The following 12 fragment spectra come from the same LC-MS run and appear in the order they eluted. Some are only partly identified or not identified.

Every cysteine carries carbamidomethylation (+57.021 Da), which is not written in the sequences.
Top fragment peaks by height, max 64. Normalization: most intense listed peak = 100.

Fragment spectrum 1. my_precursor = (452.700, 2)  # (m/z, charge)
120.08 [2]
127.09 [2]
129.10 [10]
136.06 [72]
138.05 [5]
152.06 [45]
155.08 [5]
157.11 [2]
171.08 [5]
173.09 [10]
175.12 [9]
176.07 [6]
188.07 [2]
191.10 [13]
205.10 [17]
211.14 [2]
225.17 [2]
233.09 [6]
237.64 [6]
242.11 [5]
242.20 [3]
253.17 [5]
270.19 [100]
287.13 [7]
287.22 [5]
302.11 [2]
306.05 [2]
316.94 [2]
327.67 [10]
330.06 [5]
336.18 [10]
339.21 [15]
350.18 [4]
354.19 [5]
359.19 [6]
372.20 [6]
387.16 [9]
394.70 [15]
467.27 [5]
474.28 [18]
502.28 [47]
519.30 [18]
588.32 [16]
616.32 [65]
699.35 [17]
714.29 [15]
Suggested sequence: RLS(+79.97)YNTA, 99%
Fragment matches: 191.10 y2, 270.19 b2, 714.29 b5, 173.09 y2-H2O, 287.13 y3-H2O, 253.17 b2-NH3, 339.21 b3-H3PO4, 502.28 b4-H3PO4, 616.32 b5-H3PO4, 359.19 b6-H3PO4^2, 242.20 a2

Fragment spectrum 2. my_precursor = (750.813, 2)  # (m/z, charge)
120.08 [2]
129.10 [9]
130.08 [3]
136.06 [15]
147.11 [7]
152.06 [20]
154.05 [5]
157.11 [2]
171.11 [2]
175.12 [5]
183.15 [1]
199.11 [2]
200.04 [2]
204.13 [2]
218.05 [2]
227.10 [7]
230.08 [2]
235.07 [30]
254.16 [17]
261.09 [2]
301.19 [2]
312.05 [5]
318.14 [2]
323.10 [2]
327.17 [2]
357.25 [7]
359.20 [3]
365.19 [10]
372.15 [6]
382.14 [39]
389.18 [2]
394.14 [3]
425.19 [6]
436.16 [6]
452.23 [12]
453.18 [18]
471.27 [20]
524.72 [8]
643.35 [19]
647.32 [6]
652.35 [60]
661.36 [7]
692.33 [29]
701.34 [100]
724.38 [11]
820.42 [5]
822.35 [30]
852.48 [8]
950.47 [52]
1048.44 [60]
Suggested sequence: SM(+15.99)FAPEPSS(+79.97)PGAAR, 65%; or SM(+15.99)FAPEPS(+79.97)SPGAAR, 15%
Same sequence; the site is what is uncertain.
Fragment matches, taking the likeliest candidate: 175.12 y1, 471.27 y5, 822.35 y8, 1048.44 y10, 524.72 y10^2, 235.07 b2, 382.14 b3, 453.18 b4, 157.11 y1-H2O, 724.38 y8-H3PO4, 950.47 y10-H3PO4, 318.14 b3-CH4SO, 389.18 b4-CH4SO, 425.19 a4, 199.11 PE-CO internal, 227.10 PE internal, 120.08 imm. F

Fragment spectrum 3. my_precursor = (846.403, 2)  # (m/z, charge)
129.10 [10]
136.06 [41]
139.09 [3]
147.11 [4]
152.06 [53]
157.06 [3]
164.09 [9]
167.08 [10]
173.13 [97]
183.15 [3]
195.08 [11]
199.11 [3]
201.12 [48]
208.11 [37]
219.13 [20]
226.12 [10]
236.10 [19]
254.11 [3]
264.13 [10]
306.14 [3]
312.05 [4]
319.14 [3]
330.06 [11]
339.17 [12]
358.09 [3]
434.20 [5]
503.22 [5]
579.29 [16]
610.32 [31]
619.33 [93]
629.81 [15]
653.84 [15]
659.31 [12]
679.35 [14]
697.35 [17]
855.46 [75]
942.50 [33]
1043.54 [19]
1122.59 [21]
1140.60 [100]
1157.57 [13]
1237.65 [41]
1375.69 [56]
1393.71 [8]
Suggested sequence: TVSS(+79.97)PPTSPRPGSAATV, 95%
Fragment matches: 219.13 y2, 855.46 y9, 942.50 y10, 1043.54 y11, 1140.60 y12, 1237.65 y13, 619.33 y13^2, 201.12 b2, 1122.59 y12-H2O, 610.32 y13-H2O^2, 653.84 y14-H3PO4^2, 1393.71 y15-H3PO4, 697.35 y15-H3PO4^2, 1375.69 b15-H3PO4, 173.13 a2, 199.11 PT internal

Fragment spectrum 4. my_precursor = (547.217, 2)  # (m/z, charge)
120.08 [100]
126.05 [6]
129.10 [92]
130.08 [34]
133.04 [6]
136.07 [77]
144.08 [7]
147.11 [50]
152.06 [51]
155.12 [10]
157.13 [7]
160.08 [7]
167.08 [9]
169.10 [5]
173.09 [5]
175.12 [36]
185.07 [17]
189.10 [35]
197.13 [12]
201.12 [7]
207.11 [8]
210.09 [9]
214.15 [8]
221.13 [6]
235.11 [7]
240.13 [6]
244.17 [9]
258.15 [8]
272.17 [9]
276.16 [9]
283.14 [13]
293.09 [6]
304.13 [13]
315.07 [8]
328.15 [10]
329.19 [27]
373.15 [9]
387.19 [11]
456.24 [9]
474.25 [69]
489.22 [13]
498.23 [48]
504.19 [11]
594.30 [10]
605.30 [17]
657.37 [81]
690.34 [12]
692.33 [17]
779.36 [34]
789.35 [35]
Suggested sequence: S(+79.97)FSSMPTEK, 98%
Fragment matches: 147.11 y1, 276.16 y2, 474.25 y4, 605.30 y5, 692.33 y6, 779.36 y7, 315.07 b2, 129.10 y1-H2O, 130.08 y1-NH3, 258.15 y2-H2O, 456.24 y4-H2O, 304.13 b3-H3PO4, 498.23 precursor-H3PO4^2, 328.15 PTE internal, 120.08 imm. F

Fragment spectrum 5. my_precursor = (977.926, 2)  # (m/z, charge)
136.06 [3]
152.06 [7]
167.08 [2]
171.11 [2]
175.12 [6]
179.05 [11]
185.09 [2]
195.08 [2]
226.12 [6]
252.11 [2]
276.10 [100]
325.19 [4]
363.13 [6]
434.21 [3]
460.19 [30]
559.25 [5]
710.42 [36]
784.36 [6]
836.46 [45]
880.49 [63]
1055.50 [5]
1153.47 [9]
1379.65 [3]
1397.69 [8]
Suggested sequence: NHLS(+79.97)PQQGGATPQVPSPC, 85%; or NHLSPQQGGAT(+79.97)PQVPSPC, 5%
Same sequence; the site is what is uncertain.
Fragment matches, taking the likeliest candidate: 179.05 y1, 276.10 y2, 363.13 y3, 460.19 y4, 559.25 y5, 784.36 y7, 252.11 b2, 434.21 b4-H3PO4, 1153.47 b11-H2O, 1397.69 b14-H3PO4, 167.08 PS-H2O internal, 185.09 PS internal, 226.12 PQ internal, 325.19 PQV internal

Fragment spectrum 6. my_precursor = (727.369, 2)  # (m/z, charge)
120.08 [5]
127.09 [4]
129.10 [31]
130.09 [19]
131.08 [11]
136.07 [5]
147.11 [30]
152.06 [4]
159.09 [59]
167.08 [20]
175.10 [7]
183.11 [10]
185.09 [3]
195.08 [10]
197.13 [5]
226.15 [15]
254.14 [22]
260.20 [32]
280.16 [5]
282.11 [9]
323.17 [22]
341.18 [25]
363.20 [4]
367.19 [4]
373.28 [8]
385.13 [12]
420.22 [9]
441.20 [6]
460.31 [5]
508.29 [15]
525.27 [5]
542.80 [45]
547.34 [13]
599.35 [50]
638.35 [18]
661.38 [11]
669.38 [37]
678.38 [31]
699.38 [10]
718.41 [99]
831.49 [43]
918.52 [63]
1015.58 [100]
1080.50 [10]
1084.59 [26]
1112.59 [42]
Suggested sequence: GTLS(+79.97)PSLGNSSILK, 99%
Fragment matches: 147.11 y1, 260.20 y2, 373.28 y3, 460.31 y4, 547.34 y5, 661.38 y6, 718.41 y7, 831.49 y8, 918.52 y9, 1015.58 y10, 508.29 y10^2, 129.10 y1-H2O, 130.09 y1-NH3, 1084.59 y11-H3PO4, 542.80 y11-H3PO4^2, 599.35 y12-H3PO4^2, 341.18 b4-H3PO4, 638.35 b7-H3PO4, 131.08 a2, 678.38 precursor-H3PO4^2, 167.08 PS-H2O internal, 185.09 PS internal

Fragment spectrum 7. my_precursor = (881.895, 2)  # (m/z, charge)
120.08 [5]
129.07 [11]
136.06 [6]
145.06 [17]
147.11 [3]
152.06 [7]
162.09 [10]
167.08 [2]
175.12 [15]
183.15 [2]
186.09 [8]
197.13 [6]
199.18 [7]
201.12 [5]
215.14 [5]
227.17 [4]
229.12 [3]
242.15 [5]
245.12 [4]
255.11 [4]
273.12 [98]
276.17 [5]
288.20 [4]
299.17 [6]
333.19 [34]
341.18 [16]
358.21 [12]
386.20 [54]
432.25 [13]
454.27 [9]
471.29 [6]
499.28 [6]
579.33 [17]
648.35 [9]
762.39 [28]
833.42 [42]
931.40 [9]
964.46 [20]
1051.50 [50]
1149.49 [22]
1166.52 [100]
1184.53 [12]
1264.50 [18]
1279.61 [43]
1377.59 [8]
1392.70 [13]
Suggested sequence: SGQLIDSMANS(+79.97)FVGTR, 99%
Fragment matches: 175.12 y1, 276.17 y2, 333.19 y3, 432.25 y4, 579.33 y5, 931.40 y8, 1264.50 y11, 1377.59 y12, 145.06 b2, 273.12 b3, 386.20 b4, 499.28 b5, 648.35 y6-H3PO4, 762.39 y7-H3PO4, 833.42 y8-H3PO4, 964.46 y9-H3PO4, 1051.50 y10-H3PO4, 1166.52 y11-H3PO4, 1279.61 y12-H3PO4, 1392.70 y13-H3PO4, 255.11 b3-H2O, 245.12 a3, 358.21 a4, 471.29 a5, 186.09 GQ internal, 199.18 LI-CO internal, 201.12 ID-CO internal, 227.17 LI internal, 229.12 ID internal, 242.15 QL internal, 299.17 GQL internal, 120.08 imm. F

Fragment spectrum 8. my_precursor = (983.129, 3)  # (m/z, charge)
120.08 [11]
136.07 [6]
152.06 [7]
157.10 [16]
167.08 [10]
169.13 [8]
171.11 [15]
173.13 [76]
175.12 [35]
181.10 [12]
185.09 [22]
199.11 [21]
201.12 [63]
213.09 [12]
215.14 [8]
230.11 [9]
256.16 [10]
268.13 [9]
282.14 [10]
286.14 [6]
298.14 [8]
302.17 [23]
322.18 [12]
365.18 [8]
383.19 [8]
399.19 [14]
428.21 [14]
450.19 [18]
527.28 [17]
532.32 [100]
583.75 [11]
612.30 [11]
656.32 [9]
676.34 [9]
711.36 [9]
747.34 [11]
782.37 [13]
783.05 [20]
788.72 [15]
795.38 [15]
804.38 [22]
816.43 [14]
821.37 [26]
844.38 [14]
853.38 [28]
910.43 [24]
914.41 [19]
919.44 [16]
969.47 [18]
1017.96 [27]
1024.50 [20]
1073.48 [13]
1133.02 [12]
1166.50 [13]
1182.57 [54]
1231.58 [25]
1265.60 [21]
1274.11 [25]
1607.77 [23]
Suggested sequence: SLTPSPTTQVETPDLVDHDNTS(+79.97)PLFR, 85%; or SLTPSPTTQVETPDLVDHDNT(+79.97)SPLFR, 5%
Same sequence; the site is what is uncertain.
Fragment matches, taking the likeliest candidate: 175.12 y1, 322.18 y2, 532.32 y4, 914.41 y7, 1166.50 y9, 583.75 y9^2, 747.34 y12^2, 853.38 y14^2, 1017.96 y17^2, 201.12 b2, 302.17 b3, 816.43 y7-H3PO4, 1607.77 y14-H3PO4, 804.38 y14-H3PO4^2, 844.38 y14-H2O^2, 919.44 y16-H3PO4^2, 1073.48 y18-NH3^2, 1182.57 y21-H3PO4^2, 173.13 a2, 157.10 PS-CO internal, 167.08 PS-H2O internal, 171.11 TP-CO internal, 181.10 TP-H2O internal, 185.09 PS internal, 199.11 TP internal, 213.09 PD internal, 215.14 LT internal, 230.11 TQ internal, 268.13 TPS-H2O internal, 282.14 PSP internal, 286.14 TPS internal, 383.19 TPSP internal, 428.21 PTTQ internal, 527.28 PTTQV internal, 612.30 PSPTTQ internal, 656.32 PTTQVE internal, 120.08 imm. F

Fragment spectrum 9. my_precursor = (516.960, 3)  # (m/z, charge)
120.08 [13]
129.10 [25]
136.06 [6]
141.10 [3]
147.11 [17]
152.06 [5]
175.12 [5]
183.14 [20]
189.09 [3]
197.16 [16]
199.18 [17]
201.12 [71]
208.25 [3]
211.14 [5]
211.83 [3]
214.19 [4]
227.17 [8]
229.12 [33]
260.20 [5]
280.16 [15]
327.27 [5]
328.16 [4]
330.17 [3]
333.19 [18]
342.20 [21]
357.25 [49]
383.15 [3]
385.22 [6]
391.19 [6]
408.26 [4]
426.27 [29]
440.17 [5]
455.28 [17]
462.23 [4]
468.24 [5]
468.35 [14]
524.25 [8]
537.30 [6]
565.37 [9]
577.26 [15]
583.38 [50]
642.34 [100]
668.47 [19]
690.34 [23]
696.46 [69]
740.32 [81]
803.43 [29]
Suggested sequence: KIILDLISES(+79.97)PIK, 99%
Fragment matches: 147.11 y1, 260.20 y2, 357.25 y3, 524.25 y4, 740.32 y6, 468.35 b4, 583.38 b5, 696.46 b6, 129.10 y1-H2O, 426.27 y4-H3PO4, 642.34 y6-H3PO4, 565.37 b5-H2O, 214.19 a2, 327.27 a3, 668.47 a6, 199.18 II-CO internal, 201.12 IS internal, 211.14 PI internal, 227.17 II internal, 229.12 LD internal, 342.20 ILD internal, 455.28 IILD internal

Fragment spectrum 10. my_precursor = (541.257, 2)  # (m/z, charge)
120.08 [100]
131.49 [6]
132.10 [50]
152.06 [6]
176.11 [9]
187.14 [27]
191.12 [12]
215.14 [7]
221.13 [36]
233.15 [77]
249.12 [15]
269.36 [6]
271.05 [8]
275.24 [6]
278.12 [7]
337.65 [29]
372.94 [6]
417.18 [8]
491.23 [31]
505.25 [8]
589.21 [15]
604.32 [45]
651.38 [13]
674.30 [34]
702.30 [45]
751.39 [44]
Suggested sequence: VNT(+79.97)HGIFTI, 99%
Fragment matches: 132.10 y1, 233.15 y2, 589.21 b5, 702.30 b6, 215.14 y2-H2O, 491.23 b5-H3PO4, 604.32 b6-H3PO4, 751.39 b7-H3PO4, 674.30 a6, 249.12 FT internal, 120.08 imm. F

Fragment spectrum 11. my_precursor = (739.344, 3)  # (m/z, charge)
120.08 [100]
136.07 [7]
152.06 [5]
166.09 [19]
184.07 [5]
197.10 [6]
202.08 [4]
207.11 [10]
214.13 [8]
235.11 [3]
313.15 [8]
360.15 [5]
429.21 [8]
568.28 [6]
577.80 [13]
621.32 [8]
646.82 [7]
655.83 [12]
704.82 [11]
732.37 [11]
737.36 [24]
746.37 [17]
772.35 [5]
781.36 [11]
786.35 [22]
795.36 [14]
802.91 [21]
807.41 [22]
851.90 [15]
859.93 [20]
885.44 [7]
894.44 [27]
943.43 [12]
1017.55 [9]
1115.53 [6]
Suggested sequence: GRPEQLGS(+79.97)PLHSSYLNSFF, 99%
Fragment matches: 166.09 y1, 313.15 y2, 214.13 b2, 568.28 b5, 1115.53 b10, 795.36 b14^2, 851.90 b15^2, 197.10 b2-NH3, 807.41 b8-H3PO4, 1017.55 b10-H3PO4, 577.80 b11-H3PO4^2, 621.32 b12-H3PO4^2, 704.82 b13-H2O^2, 746.37 b14-H3PO4^2, 786.35 b14-H2O^2, 802.91 b15-H3PO4^2, 859.93 b16-H3PO4^2, 943.43 b17-H2O^2, 184.07 NS-H2O internal, 202.08 NS internal, 207.11 SF-CO internal, 235.11 SF internal, 120.08 imm. F, 136.07 imm. Y

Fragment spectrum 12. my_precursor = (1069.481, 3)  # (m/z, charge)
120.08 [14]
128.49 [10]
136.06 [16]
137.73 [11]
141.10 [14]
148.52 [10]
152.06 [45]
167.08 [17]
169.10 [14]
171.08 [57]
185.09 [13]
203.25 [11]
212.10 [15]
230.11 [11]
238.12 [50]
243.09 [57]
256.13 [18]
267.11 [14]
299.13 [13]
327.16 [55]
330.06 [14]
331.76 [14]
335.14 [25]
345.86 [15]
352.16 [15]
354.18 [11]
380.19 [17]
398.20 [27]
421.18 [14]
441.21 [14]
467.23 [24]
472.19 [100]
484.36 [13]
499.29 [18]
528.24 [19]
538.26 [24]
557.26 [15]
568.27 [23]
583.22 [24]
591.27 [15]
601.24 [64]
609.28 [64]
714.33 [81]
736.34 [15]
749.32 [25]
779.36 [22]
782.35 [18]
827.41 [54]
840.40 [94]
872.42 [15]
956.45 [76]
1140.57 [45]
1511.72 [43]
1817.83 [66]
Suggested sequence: S(+79.97)TAPSAAASASASAAASSPAGGGAEALELLEHCGV, 35%; or STAPS(+79.97)AAASASASAAASSPAGGGAEALELLEHCGV, 20%; or ST(+79.97)APSAAASASASAAASSPAGGGAEALELLEHCGV, 15%; or STAPSAAAS(+79.97)ASASAAASSPAGGGAEALELLEHCGV, 10%
Same sequence; the site is what is uncertain.
Fragment matches, taking the likeliest candidate: 335.14 y3, 472.19 y4, 601.24 y5, 714.33 y6, 827.41 y7, 956.45 y8, 1140.57 y10, 1511.72 y15, 840.40 y17^2, 583.22 y5-H2O, 171.08 b2-H3PO4, 568.27 b7-H3PO4, 141.10 AP-CO internal, 167.08 PS-H2O internal, 169.10 AP internal, 185.09 PS internal, 212.10 SAA-H2O internal, 230.11 SAA internal, 238.12 APS-H2O internal, 256.13 APS internal, 267.11 EH internal, 327.16 APSA internal, 380.19 LEH internal, 398.20 PSAAA internal

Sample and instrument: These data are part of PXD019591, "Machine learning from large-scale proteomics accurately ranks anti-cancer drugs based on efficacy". The sample derives from Homo sapiens. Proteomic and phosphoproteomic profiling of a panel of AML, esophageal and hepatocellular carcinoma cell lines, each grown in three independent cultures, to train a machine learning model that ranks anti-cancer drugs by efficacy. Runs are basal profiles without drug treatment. Sample conditions: material: cancer cell line. The digesting enzyme was trypsin. These spectra were measured on Q Exactive Plus.